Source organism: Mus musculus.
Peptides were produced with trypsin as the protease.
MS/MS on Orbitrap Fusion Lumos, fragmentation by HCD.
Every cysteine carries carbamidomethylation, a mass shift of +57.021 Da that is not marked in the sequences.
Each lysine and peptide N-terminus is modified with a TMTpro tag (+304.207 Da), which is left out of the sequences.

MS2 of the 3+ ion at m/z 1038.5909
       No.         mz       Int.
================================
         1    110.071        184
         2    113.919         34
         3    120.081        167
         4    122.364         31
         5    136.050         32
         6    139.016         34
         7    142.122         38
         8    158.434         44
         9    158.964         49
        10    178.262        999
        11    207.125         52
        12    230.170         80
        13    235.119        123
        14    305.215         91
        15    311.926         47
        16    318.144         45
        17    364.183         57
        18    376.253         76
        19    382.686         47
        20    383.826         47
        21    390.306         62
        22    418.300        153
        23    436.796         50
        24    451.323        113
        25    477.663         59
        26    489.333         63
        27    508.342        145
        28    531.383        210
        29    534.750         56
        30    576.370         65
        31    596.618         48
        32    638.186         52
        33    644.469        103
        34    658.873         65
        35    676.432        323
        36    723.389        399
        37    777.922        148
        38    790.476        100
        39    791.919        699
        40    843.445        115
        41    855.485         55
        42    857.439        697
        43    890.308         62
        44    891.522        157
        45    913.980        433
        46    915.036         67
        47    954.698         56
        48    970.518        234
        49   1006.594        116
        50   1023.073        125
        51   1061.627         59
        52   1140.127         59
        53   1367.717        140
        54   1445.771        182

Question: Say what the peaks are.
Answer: y1 (451.323); y2 (508.342); y4 (676.432); y5 (790.476); y6 (891.522); y8 (1061.627); b1 (418.300); b2 (489.333); b9++ (658.873); b10 (1445.771); b10++ (723.389); b11++ (791.919); b12++ (857.439); b13++ (913.980); b14++ (970.518); a1 (390.306); immonium H (110.071); intact tag (305.215)

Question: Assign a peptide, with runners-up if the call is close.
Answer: LARDEGWLAEHMLILGITNPAGK (prob. 99%)

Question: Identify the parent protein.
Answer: Phosphoenolpyruvate carboxykinase [GTP], mitochondrial (Pck2, Q8BH04), residues 272 to 294.

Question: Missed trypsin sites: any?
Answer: The count is 1, after R3.

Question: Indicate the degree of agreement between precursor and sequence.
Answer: That is an error of +5.0 ppm, since the calculated m/z is 1038.5857.

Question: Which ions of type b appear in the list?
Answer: b1, b2, b9, b10, b11, b12, b13 and b14.